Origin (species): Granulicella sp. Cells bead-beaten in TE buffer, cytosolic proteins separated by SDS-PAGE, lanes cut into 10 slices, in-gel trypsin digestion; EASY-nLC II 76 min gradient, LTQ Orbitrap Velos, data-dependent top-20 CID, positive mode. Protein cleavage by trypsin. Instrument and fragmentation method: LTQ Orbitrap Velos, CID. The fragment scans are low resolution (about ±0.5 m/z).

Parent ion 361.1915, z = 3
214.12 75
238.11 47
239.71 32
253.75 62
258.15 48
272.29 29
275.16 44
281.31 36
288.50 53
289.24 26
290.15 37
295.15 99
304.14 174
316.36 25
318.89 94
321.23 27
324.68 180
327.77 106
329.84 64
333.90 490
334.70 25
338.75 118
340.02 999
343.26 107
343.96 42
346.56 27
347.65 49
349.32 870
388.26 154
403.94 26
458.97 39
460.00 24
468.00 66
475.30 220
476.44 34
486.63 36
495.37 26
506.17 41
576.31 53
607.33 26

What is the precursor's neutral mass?
Mass (neutral) 1080.553 Da, computed as (m/z − 1.00728) × 3.

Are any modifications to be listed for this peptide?
Yes. To be listed: oxidation on M1.

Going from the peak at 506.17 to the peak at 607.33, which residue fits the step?
A gap of 101.16 fits threonine (T), residue mass 101.05.

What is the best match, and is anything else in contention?
1. M[+15.9949]KTETSLQK (confidence 0.98)

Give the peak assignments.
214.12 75 ?
238.11 47 y4^2+
239.71 32 ?
253.75 62 ?
258.15 48 ?
272.29 29 ?
275.16 44 y2
281.31 36 ?
288.50 53 ?
289.24 26 ?
290.15 37 ?
295.15 99 b5-18^2+
304.14 174 b5^2+
316.36 25 ?
318.89 94 ?
321.23 27 ?
324.68 180 ?
327.77 106 ?
329.84 64 ?
333.90 490 ?
334.70 25 ?
338.75 118 b6-18^2+
340.02 999 ?
343.26 107 ?
343.96 42 ?
346.56 27 ?
347.65 49 b6^2+
349.32 870 a3
388.26 154 y3
403.94 26 ?
458.97 39 ?
460.00 24 ?
468.00 66 ?
475.30 220 y4
476.44 34 y4 iso1
486.63 36 ?
495.37 26 ?
506.17 41 b4
576.31 53 y5
607.33 26 b5

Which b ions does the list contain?
b4, b5 and b6.

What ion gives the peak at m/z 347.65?
That's b6^2+ at m/z 347.65, in other words the first 6 residues (MKTETS), charge 2+.

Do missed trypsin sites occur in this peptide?
Cleavage was missed after K2, for a total of 1.